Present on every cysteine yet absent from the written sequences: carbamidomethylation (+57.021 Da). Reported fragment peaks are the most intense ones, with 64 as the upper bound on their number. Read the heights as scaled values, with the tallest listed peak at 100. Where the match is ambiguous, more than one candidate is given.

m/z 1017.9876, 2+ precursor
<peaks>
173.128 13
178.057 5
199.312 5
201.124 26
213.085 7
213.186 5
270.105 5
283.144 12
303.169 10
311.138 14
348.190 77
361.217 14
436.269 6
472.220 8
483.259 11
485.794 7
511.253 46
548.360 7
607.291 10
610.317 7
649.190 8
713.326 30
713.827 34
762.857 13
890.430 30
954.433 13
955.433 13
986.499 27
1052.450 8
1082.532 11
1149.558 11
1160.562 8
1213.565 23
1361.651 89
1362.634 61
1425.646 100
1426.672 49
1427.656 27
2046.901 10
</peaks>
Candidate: SIFYVPDMKPSM[+15.9949]FDVSR (confidence 99%)
Modified residues: oxidation on M12; Molecular formula: C92H139N21O27S2; Theoretical neutral mass: 2033.9591 Da; Mass error: +0.8 ppm; Matched intensity: 70%; Source protein: Heat shock protein 75 kDa, mitochondrial (TRAP1, Q12931); Location: 341-357; Taxon: Homo sapiens
Explained peaks:
361.217	y(3)
954.433	y(8)
1082.532	y(9)
1213.565	y(10)
607.291	y(10) 2+
1425.646	y(12)
713.326	y(12) 2+
762.857	y(13) 2+
201.124	b(2)
348.190	b(3)
511.253	b(4)
610.317	b(5)
890.430	y(8)-CH4SO
1361.651	y(12)-CH4SO
173.128	a(2)
483.259	a(4)
213.085	int. PD
283.144	int. FY-CO
311.138	int. FY
472.220	int. PDMK
713.827	y(12) 2+ 13C
955.433	y(8) 13C

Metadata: The sample is from Homo sapiens. Experimental condition: strain: K562; treatment: none (nuclear proteome); extract: nuclear extract, FASP digest; method: label-free, SAX fractionation; fraction: SAX pH 5. Digested with trypsin. Precursor fragmentation: HCD.